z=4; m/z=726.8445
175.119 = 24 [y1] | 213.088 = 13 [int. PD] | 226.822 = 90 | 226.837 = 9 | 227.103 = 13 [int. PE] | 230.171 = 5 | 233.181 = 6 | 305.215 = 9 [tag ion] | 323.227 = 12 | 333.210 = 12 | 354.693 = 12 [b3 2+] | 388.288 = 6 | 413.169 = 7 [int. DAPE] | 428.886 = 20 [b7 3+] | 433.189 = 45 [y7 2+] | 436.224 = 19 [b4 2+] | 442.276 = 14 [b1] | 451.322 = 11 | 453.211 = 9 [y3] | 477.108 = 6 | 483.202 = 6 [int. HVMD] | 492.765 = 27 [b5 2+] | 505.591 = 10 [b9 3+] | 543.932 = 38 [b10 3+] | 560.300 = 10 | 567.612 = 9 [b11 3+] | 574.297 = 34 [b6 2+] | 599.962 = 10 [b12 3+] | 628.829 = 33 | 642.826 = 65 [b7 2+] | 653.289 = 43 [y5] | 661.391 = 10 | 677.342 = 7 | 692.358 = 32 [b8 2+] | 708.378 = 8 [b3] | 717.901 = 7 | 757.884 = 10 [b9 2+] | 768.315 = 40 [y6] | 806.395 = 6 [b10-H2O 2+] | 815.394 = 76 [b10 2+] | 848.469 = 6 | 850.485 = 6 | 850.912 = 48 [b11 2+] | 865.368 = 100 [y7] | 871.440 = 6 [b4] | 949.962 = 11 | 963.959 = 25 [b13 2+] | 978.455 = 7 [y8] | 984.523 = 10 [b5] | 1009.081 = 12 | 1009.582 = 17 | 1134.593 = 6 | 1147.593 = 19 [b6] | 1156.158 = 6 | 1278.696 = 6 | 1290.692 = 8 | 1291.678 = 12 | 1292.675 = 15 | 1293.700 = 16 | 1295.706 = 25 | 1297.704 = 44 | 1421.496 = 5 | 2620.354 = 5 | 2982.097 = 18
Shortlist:
1. [TMTpro]-HHEYLYHVMDAPEIPDAEYDR | 0.99
Modifications: a TMTpro tag on the N-terminus; Precursor error: -0.7 ppm; Intensity explained: 65%; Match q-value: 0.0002; Observed mass: 2903.349 Da; Order not shown by the fragments: H2-E3, A17-E18, Y19-D20

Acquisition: The digest was prepared with trypsin. Acquired on Orbitrap Fusion Lumos.